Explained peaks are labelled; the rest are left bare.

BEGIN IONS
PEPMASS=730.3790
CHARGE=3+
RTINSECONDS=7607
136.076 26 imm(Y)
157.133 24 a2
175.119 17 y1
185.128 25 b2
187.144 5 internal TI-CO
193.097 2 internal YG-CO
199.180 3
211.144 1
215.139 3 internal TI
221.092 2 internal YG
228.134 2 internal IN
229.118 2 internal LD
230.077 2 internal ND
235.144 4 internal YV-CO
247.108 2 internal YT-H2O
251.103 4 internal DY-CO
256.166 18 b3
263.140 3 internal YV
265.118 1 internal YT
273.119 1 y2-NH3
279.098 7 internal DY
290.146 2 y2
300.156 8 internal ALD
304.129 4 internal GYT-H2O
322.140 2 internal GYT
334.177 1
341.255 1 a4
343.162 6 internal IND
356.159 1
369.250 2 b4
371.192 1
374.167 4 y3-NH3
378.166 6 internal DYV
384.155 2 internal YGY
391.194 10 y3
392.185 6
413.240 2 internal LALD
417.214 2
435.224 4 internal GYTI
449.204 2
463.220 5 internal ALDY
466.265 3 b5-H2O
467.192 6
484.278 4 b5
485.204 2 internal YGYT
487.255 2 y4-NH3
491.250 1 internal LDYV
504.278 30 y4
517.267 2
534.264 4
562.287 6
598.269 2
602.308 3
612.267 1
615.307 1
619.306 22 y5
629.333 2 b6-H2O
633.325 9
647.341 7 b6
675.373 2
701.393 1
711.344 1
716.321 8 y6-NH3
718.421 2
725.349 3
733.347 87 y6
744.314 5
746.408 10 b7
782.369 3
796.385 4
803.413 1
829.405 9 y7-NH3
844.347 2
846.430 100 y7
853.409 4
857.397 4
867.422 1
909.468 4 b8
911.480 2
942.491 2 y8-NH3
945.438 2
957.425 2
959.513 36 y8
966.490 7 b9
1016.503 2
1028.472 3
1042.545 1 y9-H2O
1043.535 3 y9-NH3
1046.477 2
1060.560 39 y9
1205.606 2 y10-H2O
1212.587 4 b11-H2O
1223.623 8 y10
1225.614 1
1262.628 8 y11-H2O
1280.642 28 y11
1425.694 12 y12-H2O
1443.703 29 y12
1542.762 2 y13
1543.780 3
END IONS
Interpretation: ALALDYVYGYTIINDITDR (99%)
Chemical formula: C100H153N23O32
Calculated mass: 2188.1052 Da
Explained intensity: 87%
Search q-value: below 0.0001
Protein: Uncharacterized protein SAV0968 (SAV0968, Q99VC2)
Species: Staphylococcus aureus

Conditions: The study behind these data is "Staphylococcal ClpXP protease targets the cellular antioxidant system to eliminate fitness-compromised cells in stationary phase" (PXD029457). In terms of species, the sample is from Staphylococcus aureus. Digested with trypsin. MS/MS acquired on Orbitrap Fusion Lumos.